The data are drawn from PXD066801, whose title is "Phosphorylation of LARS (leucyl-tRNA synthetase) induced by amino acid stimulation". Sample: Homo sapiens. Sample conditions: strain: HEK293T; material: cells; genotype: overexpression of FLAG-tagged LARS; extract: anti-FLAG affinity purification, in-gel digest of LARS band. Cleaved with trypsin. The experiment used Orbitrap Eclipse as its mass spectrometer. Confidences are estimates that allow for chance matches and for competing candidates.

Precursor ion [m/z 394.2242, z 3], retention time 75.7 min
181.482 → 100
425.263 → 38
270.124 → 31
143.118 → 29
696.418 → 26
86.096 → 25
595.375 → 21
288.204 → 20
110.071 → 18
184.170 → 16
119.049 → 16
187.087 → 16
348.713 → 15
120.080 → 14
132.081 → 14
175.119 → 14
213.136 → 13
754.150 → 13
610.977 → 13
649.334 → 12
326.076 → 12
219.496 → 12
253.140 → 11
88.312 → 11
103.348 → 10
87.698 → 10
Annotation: {"y3": 425.26, "y6": 696.42, "imm L/I": 86.10, "y5": 595.38, "y2": 288.20, "imm H": 110.07, "y6++": 348.71, "y1": 175.12, "y3++": 213.14}
Putative IDs:
1. QWGLTGIHLR (99%)
Molecular formula: C54H85N17O13; Calculated monoisotopic mass: 1179.6513 Da; Precursor error: -0.4 ppm; Matched intensity: 36%; From protein: Chromodomain-helicase-DNA-binding protein 1-like (CHD1L, Q86WJ1); Location: 38-47; Taxon: Homo sapiens; Neutral mass: 1179.651 Da